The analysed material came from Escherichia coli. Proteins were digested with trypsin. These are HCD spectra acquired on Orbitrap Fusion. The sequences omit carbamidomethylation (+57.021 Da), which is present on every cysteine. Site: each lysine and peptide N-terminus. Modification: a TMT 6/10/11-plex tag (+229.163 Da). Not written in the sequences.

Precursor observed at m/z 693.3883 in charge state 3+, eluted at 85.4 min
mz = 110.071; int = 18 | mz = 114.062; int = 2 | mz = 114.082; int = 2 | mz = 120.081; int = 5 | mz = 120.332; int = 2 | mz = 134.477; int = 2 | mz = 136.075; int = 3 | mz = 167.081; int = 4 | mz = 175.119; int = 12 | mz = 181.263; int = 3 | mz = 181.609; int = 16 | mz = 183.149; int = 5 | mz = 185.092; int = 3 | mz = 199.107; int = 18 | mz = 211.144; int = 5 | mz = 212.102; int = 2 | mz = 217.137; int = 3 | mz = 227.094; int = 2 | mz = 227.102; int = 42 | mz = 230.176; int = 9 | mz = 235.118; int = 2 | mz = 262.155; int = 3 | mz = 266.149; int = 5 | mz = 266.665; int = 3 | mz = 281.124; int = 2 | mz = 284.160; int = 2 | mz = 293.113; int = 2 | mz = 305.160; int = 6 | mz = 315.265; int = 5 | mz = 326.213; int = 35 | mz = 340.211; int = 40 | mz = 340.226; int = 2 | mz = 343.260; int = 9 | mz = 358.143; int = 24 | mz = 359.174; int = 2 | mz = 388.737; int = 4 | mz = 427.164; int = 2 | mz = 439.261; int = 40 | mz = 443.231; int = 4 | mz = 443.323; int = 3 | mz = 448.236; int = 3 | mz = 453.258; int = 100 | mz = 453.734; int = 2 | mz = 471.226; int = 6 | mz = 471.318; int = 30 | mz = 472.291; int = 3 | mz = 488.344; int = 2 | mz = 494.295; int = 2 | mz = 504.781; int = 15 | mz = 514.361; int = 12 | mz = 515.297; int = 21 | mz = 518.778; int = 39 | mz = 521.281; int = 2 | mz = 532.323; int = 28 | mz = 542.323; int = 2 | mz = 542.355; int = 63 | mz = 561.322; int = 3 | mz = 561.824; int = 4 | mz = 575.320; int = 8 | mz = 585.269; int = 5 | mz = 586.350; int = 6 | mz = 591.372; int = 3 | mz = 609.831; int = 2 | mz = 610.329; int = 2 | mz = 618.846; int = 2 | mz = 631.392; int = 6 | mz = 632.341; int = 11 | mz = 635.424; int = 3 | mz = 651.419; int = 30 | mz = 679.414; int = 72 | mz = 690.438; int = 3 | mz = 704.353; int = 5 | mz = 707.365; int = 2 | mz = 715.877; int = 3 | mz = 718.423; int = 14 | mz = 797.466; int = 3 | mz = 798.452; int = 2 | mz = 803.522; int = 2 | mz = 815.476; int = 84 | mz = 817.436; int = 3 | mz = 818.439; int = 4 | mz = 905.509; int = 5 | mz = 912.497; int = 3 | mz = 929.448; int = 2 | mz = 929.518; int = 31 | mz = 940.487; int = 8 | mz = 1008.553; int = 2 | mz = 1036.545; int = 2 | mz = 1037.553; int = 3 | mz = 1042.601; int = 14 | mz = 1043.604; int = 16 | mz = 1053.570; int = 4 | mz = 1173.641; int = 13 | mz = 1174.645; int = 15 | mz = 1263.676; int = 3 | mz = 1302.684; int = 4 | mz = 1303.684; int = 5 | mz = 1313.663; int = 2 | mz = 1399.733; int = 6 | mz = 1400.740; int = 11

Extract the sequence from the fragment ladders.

The precursor ion at m/z 693.3883 carries charge 3+, so its neutral mass is 2077.143 Da.

With water plus a proton (19.018) as the starting point, the y ladder from the C-terminus reads:
y1 175.119: +156.101 = R
y ion 532.323: +357.204 = a stretch that the mass alone does not identify
y ion 631.392: +99.069 = V
y ion 718.423: +87.031 = S
y ion 815.476: +97.053 = P
y ion 929.518: +114.042 = N
y ion 1042.601: +113.083 = L/I
y ion 1173.641: +131.040 = M
y ion 1302.684: +129.043 = E
y ion 1399.733: +97.049 = P
Difference between MH+ and the last y ion: 678.42 = a stretch that the mass alone does not identify

The b ions, taken from the N-terminus, build up from a proton (1.007):
b1 343.260: +342.253 = L/I with the terminal +229.16
b2 471.318: +128.058 = Q
b3 542.355: +71.037 = A
b4 679.414: +137.059 = H
b6 905.509: +226.095 = a gap that fits E + P (order open)
b7 1036.545: +131.036 = M
b9 1263.676: +227.131 = a gap that fits A + R, or L/I + N, or Q + V (order open)

Reading, N- to C-terminus: LQAHPEMLNPSV[gap 357.204]R (unresolved stretches are given as masses). L is written for L/I.

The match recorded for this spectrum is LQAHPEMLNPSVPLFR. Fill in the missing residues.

PLF accounts for the 357.204 gap (calc. 357.205).
The whole peptide comes to 2077.135 Da, against 2077.143 measured.

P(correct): 99%
Peak assignments: imm. H 110.071, imm. F 120.081, PS-H2O internal 167.081, y1 175.119, PL-CO internal 183.149, PS internal 185.092, PE-CO internal 199.107, PL internal 211.144, NP internal 212.102, PE internal 227.102, HP internal 235.118, PSV-H2O internal 266.149, y4 2+ 266.665, PSV internal 284.160, y2-NH3 305.160, a1 315.265, b4 2+ 340.211, b1 343.260, PEM internal 358.143, MLN internal 359.174, b5 2+ 388.737, a2 443.323, b6 2+ 453.258, PEML internal 471.226, b2 471.318, PSVPL internal 494.295, a3 514.361, y4-NH3 515.297, b7 2+ 518.778, y4 532.323, b3 542.355, b8 2+ 575.320, PEMLN internal 585.269, y5 631.392, b9 2+ 632.341, a4 651.419, b4 679.414, b11-NH3 2+ 715.877, y6 718.423, y7-H2O 797.466, y7-NH3 798.452, y7 815.476, b6 905.509, y8-NH3 912.497, y8 929.518, a7 1008.553, b7 1036.545, b7 M+1 1037.553, y9 1042.601, y9 M+1 1043.604, y10 1173.641, y10 M+1 1174.645, b9 1263.676, y11 1302.684, y11 M+1 1303.684, y12 1399.733